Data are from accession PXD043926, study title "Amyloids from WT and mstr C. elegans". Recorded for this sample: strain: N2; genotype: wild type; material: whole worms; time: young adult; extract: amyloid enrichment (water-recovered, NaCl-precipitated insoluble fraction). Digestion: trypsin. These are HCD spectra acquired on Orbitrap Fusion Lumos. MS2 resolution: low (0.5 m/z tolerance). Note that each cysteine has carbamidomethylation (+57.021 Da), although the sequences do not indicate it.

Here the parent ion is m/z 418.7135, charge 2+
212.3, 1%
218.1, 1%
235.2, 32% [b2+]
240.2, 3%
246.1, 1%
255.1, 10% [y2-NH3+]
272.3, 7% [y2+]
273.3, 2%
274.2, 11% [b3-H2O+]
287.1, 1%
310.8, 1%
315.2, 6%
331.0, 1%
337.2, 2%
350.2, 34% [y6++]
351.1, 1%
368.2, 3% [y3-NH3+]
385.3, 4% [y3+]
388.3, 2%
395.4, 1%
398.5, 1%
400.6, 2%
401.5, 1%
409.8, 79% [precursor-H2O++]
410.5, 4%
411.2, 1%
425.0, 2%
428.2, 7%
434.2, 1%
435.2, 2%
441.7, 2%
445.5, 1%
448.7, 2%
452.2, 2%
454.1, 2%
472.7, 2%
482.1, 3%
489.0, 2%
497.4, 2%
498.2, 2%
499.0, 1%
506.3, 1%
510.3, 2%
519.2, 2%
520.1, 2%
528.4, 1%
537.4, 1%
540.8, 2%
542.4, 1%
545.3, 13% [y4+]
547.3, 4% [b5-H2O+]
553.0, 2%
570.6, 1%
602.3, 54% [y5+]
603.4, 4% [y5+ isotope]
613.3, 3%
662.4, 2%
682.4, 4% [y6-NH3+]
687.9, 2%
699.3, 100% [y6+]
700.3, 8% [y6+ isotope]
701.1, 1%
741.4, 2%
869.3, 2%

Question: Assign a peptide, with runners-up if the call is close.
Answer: {"HPGCLPR": "almost certain, 99%"}

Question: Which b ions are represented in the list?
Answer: b2.